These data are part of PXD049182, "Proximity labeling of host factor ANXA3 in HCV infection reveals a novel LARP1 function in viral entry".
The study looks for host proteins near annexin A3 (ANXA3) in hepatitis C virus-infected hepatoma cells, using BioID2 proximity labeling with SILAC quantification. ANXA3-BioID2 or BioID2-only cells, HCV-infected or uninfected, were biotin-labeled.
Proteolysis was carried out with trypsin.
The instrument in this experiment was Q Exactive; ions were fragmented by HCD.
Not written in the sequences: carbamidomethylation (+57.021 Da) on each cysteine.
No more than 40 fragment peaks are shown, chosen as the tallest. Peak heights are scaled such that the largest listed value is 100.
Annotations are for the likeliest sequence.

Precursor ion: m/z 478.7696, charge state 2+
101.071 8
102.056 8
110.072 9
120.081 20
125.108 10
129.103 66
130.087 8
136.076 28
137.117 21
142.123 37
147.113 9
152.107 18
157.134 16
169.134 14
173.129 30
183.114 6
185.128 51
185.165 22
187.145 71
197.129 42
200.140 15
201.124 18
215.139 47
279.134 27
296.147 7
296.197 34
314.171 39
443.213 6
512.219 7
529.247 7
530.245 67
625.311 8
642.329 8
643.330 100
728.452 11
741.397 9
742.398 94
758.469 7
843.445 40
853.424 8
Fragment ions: 185.128 y1 +R(+10.01); 314.171 y2 +E; 443.213 y3 +E; 530.245 y4 +S; 643.330 y5 +L; 742.398 y6 +V; 843.445 y7 +T; 215.139 b2 +LT; 197.129 b2-H2O; 296.197 b3-H2O; 187.145 a2; 173.129 int. TV-CO; 183.114 int. TV-H2O; 201.124 int. TV; 102.056 E immonium
First choice: LTVLSEER(+10.01) (confident)
Modified residues: a heavy SILAC label on R8
Monoisotopic mass: 955.5214 Da
Mass error: +3.4 ppm
Matched intensity: 62%
Cleavages seen: 7 of 7
Source protein: Spectrin alpha chain, non-erythrocytic 1 (SPTAN1, Q13813)
Protein positions: 442-449